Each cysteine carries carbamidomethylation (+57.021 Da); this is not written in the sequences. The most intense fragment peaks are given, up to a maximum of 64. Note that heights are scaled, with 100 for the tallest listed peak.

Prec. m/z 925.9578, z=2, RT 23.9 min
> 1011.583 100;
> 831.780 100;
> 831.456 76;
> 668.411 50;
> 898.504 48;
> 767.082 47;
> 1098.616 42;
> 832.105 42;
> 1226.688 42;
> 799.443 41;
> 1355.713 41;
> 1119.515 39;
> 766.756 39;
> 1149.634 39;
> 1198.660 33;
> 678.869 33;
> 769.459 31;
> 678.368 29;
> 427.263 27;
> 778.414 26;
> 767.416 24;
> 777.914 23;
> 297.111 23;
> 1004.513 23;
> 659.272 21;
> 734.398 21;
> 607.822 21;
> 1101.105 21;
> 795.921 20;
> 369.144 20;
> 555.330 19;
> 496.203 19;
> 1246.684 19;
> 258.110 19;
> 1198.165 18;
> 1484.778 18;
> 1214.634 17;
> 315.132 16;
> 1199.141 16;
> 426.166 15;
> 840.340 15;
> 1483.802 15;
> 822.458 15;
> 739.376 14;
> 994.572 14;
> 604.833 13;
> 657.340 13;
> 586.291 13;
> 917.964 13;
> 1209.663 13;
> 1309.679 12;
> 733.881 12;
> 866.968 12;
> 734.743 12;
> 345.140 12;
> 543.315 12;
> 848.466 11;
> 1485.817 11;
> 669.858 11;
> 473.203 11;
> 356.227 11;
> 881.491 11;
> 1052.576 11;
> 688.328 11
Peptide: KLNAQLTELSQEQADY
Reliability: 0.99
Also possible: none close
PTMs: none
Elemental formula: C79H127N21O30
Error: -2.6 ppm
Bonds covered: 12 of 15
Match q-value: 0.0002
Source protein: Adenosylhomocysteinase (ahcY, Q1CY84)
Position in protein: 445-460
Neutral mass: 1849.901 Da
Cleavage: one end was not made by the enzyme
Order taken from the database: K1-N3, D15-Y16
Annotation: y2 at 297.111, y4 at 496.203, y7 at 840.340, b3 at 356.227, b4 at 427.263, b5 at 555.330, b6 at 668.411, b7 at 769.459, b8 at 898.504, b9 at 1011.583, b10 at 1098.616, b11 at 1226.688, b12 at 1355.713, b12++ at 678.368, b13 at 1483.802, b14++ at 777.914, b9-NH3 at 994.572, b11-NH3 at 1209.663, b11-H2O++ at 604.833, b12-NH3++ at 669.858, b13-NH3++ at 733.881, internal QAD at 315.132, internal SQE at 345.140, internal SQEQ at 473.203, b12++ 13C at 678.869, b14++ 13C at 778.414

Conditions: Taxon: Myxococcus xanthus DK 1622. Enzymatic digestion was performed using trypsin. Acquisition: HCD on Orbitrap Exploris 480.